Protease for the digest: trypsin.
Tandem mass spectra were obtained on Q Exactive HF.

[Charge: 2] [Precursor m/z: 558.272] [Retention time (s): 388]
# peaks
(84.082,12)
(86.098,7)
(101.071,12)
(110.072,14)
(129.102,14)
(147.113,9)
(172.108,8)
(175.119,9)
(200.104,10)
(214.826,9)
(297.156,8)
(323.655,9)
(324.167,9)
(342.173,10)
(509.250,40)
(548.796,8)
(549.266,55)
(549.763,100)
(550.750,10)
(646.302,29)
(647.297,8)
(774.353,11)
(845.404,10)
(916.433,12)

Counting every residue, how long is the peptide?
Its length is 10 residues.

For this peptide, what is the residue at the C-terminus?
Arginine, symbol R.

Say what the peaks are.
y1 +R (175.119); y4 +GYN (509.250); y5 +H (646.302); y5²⁺ (323.655); y6 +Q (774.353); y7 +A (845.404); y8 +A (916.433); b2 +QA (200.104); b4 +AA (342.173); b4-H2O (324.167); b7-NH3 (647.297); a1 (101.071); a2 (172.108); precursor-H2O²⁺ (549.266); precursor-NH3²⁺ (549.763); imm H (110.072)

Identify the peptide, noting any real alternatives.
#1 QAAAQHGYNR (prob. 0.99)

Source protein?
Karst (A0A7M7Q6I3), residues 1583 to 1592; it is shared, with other genes numbering 2.

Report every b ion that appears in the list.
b2 and b4.

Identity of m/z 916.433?
m/z 916.433 is labelled y8, which refers to the last 8 residues (AAQHGYNR), charge 1+.